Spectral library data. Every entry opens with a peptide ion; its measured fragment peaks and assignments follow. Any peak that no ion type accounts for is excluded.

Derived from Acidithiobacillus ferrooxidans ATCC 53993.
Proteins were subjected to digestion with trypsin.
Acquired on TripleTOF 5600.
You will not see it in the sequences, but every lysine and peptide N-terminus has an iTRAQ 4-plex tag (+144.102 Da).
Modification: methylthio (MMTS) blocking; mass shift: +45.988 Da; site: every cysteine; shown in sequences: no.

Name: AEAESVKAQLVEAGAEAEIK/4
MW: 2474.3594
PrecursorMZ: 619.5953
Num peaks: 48
129.067 5 int. AG
145.111 16 whole tag
173.093 10 int. EA-CO
188.150 9 a1
200.104 4 int. AQ
201.087 11 int. EA
216.148 10 b1
291.216 100 y1
317.196 6 a2
345.188 21 b2
388.230 4 a3
404.298 80 y2
416.227 29 b3
472.301 13 int. KAQ
515.326 33 y3-H2O
517.273 5 a4
530.341 4 int. SVKA
533.340 34 y3
545.266 41 b4
586.370 5 y4-H2O
604.375 55 y4
614.287 22 b5-H2O
632.295 30 b5
713.354 11 b6-H2O
715.403 14 y5-H2O
731.374 10 b6
733.419 22 y5
804.462 6 y6
843.471 4 y7-H2O
861.475 14 y7
932.502 4 y8
975.569 14 a7
1003.565 10 b7
1030.562 6 y17(2+)
1046.598 7 a8
1061.565 4 y9
1074.601 10 b8
1174.658 34 a9
1184.653 5 b9-H2O
1202.659 12 b9
1287.742 23 a10
1297.728 6 b10-H2O
1315.737 96 b10
1386.808 7 a11
1414.798 37 b11
1543.843 40 b12
1614.878 10 b13
1671.907 18 b14
Assignment confidence: 99%

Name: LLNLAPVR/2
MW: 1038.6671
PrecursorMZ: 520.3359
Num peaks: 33
112.086 2 immonium R-NH3
145.108 32 whole tag
158.091 3 y1-NH3
169.133 10 int. PV-CO
175.117 21 y1
197.126 6 int. PV
200.137 4 int. LN-CO
228.133 18 int. LN
230.197 17 a1
257.160 7 y2-NH3
258.192 26 b1
268.164 3 int. APV
274.188 2 y2
299.168 6 int. NLA
341.218 24 int. LNL
343.279 2 a2
354.212 57 y3-NH3
371.239 28 y3
396.225 2 int. NLAP
412.250 5 int. LNLA
425.249 15 y4-NH3
442.275 25 y4
457.324 5 a3
485.315 45 b3
538.331 2 y5-NH3
555.359 23 y5
570.407 10 a4
598.400 25 b4
652.376 11 y6-NH3
669.409 72 y6
765.452 6 y7-NH3
782.486 100 y7
1039.666 64 precursor
Assignment confidence: 99%

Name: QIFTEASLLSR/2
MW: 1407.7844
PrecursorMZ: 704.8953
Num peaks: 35
120.080 6 immonium F
145.110 27 whole tag
158.091 4 y1-NH3
175.120 11 y1
245.172 22 a1
262.155 4 y2
273.169 56 b1
358.251 11 a2
375.233 9 y3
386.251 26 b2
401.238 4 int. SLLS
449.204 5 int. FTEA
505.327 6 a3
516.288 5 b3-NH3
533.314 13 b3
575.348 7 y5
616.350 9 b4-H2O
634.356 7 b4
646.391 29 y6
745.400 4 b5-H2O
746.386 6 b5-NH3
757.423 7 y7-H2O
758.406 6 y7-NH3
763.409 13 b5
775.434 22 y7
834.444 12 b6
876.480 53 y8
903.473 15 b7-H2O
921.472 16 b7
1005.529 9 y9-H2O
1016.560 7 b8-H2O
1023.547 84 y9
1119.617 5 y10-NH3
1136.631 89 y10
1408.793 100 precursor
Assignment confidence: 99%

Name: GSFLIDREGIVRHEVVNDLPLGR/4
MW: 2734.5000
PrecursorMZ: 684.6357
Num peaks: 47
110.072 29 immonium H
112.087 9 immonium R-NH3
120.078 17 immonium F
145.109 9 whole tag
158.091 9 y1-NH3
175.119 16 y1
232.141 8 y2
267.108 9 int. HE
289.162 17 b2
408.233 34 a3
418.219 13 b3-H2O
425.253 24 y4-NH3
436.233 54 b3
442.275 39 y4
521.321 15 a4
549.314 42 b4
555.361 95 y5
560.292 12 b9(2+)
662.397 16 b5
670.386 14 y6
694.362 16 y12-NH3(2+)
744.415 11 b12(2+)
767.404 10 y7-NH3
777.440 26 b6
784.420 29 y7
883.505 24 y8
916.499 10 b7-NH3
982.575 28 y9
1093.583 12 y10-H2O
1102.565 8 b9-NH3
1111.621 17 y10
1119.604 14 b9
1204.686 12 a10
1215.633 7 b10-NH3
1232.673 9 b10
1248.649 22 y11
1331.749 8 b11
1470.814 31 b12-NH3
1607.867 8 b13-NH3
1673.966 13 y15
1753.917 12 b14
1802.984 13 y16
1835.984 8 b15-NH3
2163.170 8 b18-H2O
2164.105 20 b18-NH3
2181.155 88 b18
2735.495 100 precursor
Assignment confidence: 99%